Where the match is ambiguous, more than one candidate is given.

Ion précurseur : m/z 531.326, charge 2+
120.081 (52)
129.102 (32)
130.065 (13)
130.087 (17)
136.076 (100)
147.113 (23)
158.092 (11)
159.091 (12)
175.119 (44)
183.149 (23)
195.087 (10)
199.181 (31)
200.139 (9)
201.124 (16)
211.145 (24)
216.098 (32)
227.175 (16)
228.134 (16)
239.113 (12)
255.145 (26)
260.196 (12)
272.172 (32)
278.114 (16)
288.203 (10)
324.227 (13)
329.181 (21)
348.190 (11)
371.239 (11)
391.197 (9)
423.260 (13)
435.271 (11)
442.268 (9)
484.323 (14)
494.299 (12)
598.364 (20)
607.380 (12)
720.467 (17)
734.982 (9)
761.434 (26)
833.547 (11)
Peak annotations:
147.113,y1
260.196,y2
423.260,y3
494.299,y4
607.380,y5
720.467,y6
833.547,y7
129.102,y1-H2O
130.087,y1-NH3
324.227,PLL internal
348.190,LAY internal
136.076,immonium Y
Best hit: MPLLLAYLK
Assignment confidence: 99%
Not ruled out: n/a
Mods: none | Molecular formula: C52H88N10O11S | Calculated mass: 1060.6355 Da | Backbone bonds with an ion: 7 of 8 | Specificity: one end was not made by the enzyme

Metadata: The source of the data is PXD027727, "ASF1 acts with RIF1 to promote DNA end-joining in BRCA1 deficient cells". The sample was prepared from Homo sapiens. Sample conditions: strain: HEK293T; material: cells; genotype: overexpression of SFB-tagged ASF1B; treatment: bait: SFB-ASF1B; extract: tandem affinity purification. The digest was prepared with trypsin. Acquired on Q Exactive HF with HCD.